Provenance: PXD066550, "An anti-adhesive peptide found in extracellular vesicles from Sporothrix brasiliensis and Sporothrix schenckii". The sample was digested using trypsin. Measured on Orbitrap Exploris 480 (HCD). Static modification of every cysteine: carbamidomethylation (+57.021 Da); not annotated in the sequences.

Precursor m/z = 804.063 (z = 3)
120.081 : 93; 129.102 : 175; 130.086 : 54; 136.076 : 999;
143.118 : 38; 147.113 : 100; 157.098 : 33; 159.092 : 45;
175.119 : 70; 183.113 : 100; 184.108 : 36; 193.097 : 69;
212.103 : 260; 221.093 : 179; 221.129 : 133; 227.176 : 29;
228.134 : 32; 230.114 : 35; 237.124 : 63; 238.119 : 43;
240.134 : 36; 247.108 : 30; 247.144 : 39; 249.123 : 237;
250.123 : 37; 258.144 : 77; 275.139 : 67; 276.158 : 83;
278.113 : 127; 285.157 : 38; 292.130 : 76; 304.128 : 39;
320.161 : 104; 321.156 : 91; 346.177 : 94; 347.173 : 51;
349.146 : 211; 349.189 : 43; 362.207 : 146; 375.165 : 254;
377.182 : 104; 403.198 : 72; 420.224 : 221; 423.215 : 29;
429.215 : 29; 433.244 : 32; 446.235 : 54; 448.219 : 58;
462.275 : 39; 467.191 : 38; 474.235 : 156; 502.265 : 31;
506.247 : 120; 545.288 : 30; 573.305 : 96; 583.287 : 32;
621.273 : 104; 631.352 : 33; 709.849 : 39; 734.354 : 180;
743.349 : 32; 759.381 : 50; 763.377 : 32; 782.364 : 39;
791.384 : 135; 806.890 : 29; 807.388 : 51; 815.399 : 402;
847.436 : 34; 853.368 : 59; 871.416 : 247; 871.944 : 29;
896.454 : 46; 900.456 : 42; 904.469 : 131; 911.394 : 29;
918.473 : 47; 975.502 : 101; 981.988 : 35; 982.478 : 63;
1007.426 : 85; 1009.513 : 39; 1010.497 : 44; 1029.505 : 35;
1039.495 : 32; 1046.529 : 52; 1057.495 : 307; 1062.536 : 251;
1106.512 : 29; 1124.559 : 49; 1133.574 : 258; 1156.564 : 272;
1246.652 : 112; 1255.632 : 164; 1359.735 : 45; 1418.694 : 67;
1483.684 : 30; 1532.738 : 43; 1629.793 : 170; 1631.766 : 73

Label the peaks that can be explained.
- y1-H2O, 129.10
- y1-NH3, 130.09
- imm. Y, 136.08
- y1, 147.11
- int. GV, 157.10
- imm. W, 159.09
- int. PN-CO, 184.11
- int. GY-CO, 193.10
- int. PN, 212.10
- int. GY, 221.09
- y2-H2O, 258.14
- y2, 276.16
- int. NY, 278.11
- b3, 292.13
- int. YGV, 320.16
- int. YVV, 362.21
- int. PNY, 375.17
- int. NYV, 377.18
- a5, 420.22
- int. VWH, 423.22
- int. VYGL, 433.24
- b5, 448.22
- int. PNYV, 474.24
- y4, 506.25
- int. PNYVV, 573.31
- y5, 621.27
- y11 2+, 709.85
- y6, 734.35
- int. PNYVVW, 759.38
- b8-H2O, 763.38
- y13-NH3 2+, 806.89
- y13-NH3 2+ isotope, 807.39
- y13 2+, 815.40
- y7, 871.42
- y14 2+, 871.94
- y15 2+, 900.46
- y16 2+, 981.99
- y8, 1057.50
- y9, 1156.56
- y10, 1255.63
- y11, 1418.69
- y12, 1532.74
- y13, 1629.79

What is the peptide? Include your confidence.
AGYGVYGLPNYVVWHIDTEEK
Posterior probability: 99%
Other possibilities: -

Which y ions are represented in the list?
y1, y2, y4, y5, y6, y7, y8, y9, y10, y11, y12, y13, y14, y15 and y16.